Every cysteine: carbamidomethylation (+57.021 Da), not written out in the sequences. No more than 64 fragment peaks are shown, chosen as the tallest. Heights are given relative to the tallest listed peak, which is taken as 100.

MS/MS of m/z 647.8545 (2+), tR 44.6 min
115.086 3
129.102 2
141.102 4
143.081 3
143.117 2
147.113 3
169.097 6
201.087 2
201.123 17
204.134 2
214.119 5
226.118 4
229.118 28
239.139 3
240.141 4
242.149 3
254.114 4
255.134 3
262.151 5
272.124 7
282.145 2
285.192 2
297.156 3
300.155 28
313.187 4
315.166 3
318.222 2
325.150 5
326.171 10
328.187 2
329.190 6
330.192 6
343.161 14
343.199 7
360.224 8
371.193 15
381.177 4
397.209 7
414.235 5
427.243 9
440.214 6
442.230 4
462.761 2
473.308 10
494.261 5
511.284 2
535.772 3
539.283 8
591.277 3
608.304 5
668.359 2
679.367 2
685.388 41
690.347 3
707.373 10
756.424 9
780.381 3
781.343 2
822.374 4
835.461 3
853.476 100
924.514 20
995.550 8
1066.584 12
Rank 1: VEAAAPAPDINVK
Certainty: confident
Elemental formula: C57H95N15O19 | Intensity explained: 85% | Observed mass: 1293.694 Da | Order not shown by the fragments: V1-E2, N11-V12
What each peak is: 147.11 -> y1 | 360.22 -> y3 | 473.31 -> y4 | 685.39 -> y6 | 343.20 -> y6^2 | 756.42 -> y7 | 853.48 -> y8 | 427.24 -> y8^2 | 924.51 -> y9 | 462.76 -> y9^2 | 995.55 -> y10 | 1066.58 -> y11 | 229.12 -> b2 | 300.16 -> b3 | 371.19 -> b4 | 442.23 -> b5 | 539.28 -> b6 | 707.37 -> b8 | 129.10 -> y1-H2O | 668.36 -> y6-NH3 | 835.46 -> y8-H2O | 282.15 -> b3-H2O | 201.12 -> a2 | 414.24 -> a5 | 511.28 -> a6 | 115.09 -> int. AA-CO | 141.10 -> int. AP-CO | 143.08 -> int. AA | 169.10 -> int. AP | 201.09 -> int. EA | 214.12 -> int. NV | 254.11 -> int. EAA-H2O | 272.12 -> int. EAA | 326.17 -> int. PDI | 343.16 -> int. DIN | 381.18 -> int. PAPD | 397.21 -> int. APDI | 440.21 -> int. PDIN | 494.26 -> int. PAPDI | 608.30 -> int. PAPDIN

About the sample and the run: Taxon: Lathyrus oleraceus. Sample conditions: material: chloroplast membrane fraction; extract: sucrose gradient membrane fraction, in-gel tryptic digest. Peptides were produced with trypsin as the protease. Acquisition instrument: Orbitrap Eclipse.